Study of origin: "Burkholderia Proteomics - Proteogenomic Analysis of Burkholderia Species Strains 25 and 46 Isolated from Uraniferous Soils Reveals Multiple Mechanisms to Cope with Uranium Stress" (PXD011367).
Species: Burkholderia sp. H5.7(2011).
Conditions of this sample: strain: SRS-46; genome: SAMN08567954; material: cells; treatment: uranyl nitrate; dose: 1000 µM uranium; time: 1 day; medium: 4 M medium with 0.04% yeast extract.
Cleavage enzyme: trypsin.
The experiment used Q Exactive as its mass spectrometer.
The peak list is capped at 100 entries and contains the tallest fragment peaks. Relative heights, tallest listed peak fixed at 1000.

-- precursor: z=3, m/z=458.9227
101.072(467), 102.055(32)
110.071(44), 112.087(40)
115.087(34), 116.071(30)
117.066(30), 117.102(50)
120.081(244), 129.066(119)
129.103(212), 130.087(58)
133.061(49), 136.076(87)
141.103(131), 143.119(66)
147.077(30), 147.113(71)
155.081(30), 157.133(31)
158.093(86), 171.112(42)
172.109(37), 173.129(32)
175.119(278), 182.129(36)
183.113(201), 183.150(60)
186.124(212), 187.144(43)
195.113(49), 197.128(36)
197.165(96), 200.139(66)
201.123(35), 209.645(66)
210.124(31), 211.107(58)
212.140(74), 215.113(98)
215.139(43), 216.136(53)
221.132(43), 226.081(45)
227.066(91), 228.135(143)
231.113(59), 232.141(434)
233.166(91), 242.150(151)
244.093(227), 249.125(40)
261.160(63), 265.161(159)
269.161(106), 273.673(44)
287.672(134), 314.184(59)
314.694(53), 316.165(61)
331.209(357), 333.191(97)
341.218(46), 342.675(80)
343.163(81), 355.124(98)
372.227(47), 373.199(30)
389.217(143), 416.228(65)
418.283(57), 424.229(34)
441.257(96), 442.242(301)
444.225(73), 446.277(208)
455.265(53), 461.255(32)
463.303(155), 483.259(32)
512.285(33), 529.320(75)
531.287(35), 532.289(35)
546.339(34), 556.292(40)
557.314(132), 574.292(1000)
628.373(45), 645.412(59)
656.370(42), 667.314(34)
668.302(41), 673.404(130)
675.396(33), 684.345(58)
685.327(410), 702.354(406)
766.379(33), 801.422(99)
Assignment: [Carbamidomethyl]-KFIQVQDQVGR
Estimated confidence: 80%
Alternative assignments: K[Carbamidomethyl]FIQVQDQVGR - 5%
The peaks do not settle the modification site.
Annotation (top candidate): 574.29 (y5) | 101.07 (immonium Q) | 232.14 (y2) | 685.33 (y6-17) | 702.35 (y6) | 331.21 (y3) | 442.24 (y4-17) | 175.12 (y1) | 120.08 (immonium F) | 244.09 (internal QD) | 186.12 (b1) | 446.28 (b3) | 242.15 (internal IQ) | 389.22 (internal FIQ) | 228.14 (internal QV) | 287.67 (b4^2+) | 557.31 (b4-17) | 673.40 (b5) | 801.42 (y7) | 215.11 (y2-17) | 333.19 (b2) | 441.26 (y4-18) | 233.17 (internal FI-28) | 158.09 (y1-17) | 343.16 (y6-17^2+) | 342.68 (y6-18^2+) | 200.14 (internal QV-28) | 261.16 (internal FI) | 316.17 (b2-17) | 314.18 (y3-17) | 645.41 (a5) | 684.35 (y6-18) | 418.28 (a3) | 341.22 (internal IQV) | 112.09 (immonium R-17)